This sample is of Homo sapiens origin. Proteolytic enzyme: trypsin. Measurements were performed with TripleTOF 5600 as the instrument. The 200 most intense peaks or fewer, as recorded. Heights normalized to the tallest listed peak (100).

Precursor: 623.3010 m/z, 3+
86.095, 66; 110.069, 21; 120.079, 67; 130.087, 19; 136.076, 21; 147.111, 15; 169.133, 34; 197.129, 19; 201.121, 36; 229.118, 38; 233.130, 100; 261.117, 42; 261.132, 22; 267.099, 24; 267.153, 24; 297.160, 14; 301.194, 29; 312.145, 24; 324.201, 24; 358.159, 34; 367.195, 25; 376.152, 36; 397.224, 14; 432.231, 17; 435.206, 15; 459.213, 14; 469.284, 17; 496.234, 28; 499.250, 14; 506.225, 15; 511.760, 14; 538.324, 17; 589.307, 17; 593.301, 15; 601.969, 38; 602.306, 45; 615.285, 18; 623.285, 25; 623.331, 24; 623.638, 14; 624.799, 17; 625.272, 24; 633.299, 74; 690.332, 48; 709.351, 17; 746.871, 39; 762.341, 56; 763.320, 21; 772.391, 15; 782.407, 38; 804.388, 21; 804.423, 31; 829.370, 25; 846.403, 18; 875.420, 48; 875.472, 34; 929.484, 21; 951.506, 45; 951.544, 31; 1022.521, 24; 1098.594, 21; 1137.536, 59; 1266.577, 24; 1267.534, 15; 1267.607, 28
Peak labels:
233.130 → a2
633.299 → y5
120.079 → imm. F
86.095 → imm. L/I
1137.536 → y9
762.341 → y6
875.420 → y7
690.332 → y11^2
602.306 → precursor-CH4SO^3+i
746.871 → y12^2
601.969 → precursor-CH4SO^3
229.118 → int. LD
376.152 → b3
358.159 → int. LED
496.234 → y4
367.195 → y3
1266.577 → y10
625.272 → y10-NH3^2
110.069 → imm. H
136.076 → imm. Y
804.388 → y13^2
130.087 → y1-NH3
197.129 → b2-CH4SO
615.285 → y5-H2O
846.403 → b7
538.324 → b5-CH4SO
147.111 → y1
511.760 → y8^2
Possible peptides:
1) M[+15.9949]LDLLEDFLEHEGYK (very strong, 99%)
Explained intensity: 55%
Bonds covered: 12 of 14
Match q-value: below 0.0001
Organism: Homo sapiens